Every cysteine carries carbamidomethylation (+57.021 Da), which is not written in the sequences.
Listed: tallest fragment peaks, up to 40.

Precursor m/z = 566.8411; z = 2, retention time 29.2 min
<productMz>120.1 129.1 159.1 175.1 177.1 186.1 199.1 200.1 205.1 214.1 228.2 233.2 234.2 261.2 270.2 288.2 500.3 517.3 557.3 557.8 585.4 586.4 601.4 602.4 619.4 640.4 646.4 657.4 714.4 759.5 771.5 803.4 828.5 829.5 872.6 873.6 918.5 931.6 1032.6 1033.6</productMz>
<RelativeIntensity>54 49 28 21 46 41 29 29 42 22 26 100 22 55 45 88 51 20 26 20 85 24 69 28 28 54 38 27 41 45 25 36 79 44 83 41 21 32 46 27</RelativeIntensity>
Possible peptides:
* FILIANNISK | 99%
Molecular formula: C53H89N13O14
Precursor mass error: +2.2 ppm
Explained intensity: 32%
Cleavages seen: 4 of 9
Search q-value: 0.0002
From protein: Replication factor C small subunit (Nmar_0240, A9A308)
Protein's organism: Nitrosopumilus maritimus
Precursor neutral mass: 1131.668 Da
Residues whose order the peaks leave open: F1-I2, N6-K10
Marked peaks: 129.1 -> y1-H2O | 233.2 -> a2 | 261.2 -> b2 | 288.2 -> y5 2+ | 557.3 -> y5-H2O | 557.8 -> prec-H2O 2+ | 646.4 -> y6 | 759.5 -> y7 | 872.6 -> y8 | 873.6 -> y8 iso1

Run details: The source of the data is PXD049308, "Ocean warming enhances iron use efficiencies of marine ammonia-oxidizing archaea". organism=Nitrosopumilus maritimus SCM1. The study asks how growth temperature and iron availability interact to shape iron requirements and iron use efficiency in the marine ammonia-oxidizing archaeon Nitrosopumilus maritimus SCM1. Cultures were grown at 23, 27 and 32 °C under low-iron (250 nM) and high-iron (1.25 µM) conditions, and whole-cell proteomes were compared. Sample conditions: strain: SCM1; material: whole cells; medium: trace metal clean medium with 1 mM ammonia. The sample was digested using trypsin. The instrument in this experiment was Orbitrap Fusion. Expect fragment mass errors of up to 0.5 m/z.